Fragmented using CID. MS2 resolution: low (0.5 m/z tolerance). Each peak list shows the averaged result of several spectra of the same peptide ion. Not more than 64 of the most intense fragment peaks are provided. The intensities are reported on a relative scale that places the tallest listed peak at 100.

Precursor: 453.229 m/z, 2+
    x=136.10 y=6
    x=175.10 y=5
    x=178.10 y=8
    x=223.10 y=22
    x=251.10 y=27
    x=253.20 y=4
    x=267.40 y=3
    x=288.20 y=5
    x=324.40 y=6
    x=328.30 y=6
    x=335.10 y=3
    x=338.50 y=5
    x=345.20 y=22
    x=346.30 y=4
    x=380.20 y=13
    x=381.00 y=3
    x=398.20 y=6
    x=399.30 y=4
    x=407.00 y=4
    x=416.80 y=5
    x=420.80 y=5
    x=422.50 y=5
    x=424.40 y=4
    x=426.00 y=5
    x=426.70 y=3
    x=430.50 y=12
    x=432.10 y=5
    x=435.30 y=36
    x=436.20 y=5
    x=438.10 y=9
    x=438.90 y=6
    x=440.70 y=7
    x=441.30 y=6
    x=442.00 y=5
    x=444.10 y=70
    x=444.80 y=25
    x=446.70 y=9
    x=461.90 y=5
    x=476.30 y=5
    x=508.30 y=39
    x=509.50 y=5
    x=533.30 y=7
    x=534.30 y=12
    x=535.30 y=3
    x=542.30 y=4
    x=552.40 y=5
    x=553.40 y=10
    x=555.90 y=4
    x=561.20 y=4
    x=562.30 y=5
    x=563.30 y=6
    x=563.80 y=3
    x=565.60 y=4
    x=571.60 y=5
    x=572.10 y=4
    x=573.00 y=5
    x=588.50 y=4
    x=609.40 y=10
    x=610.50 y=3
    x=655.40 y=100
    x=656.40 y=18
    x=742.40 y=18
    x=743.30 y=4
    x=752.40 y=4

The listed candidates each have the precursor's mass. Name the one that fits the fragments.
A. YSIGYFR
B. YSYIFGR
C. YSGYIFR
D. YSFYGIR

Choice D (YSFYGIR).

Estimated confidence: near certain
Annotation:
y1	175.10
y2	288.20
y3	345.20
y4	508.30
y5	655.40
y6	742.40
b2	251.10
b3	398.20
b4	561.20
b3-H2O	380.20
a2	223.10
prec-H2O^2+	444.10
y5 13C	656.40
y6 13C	743.30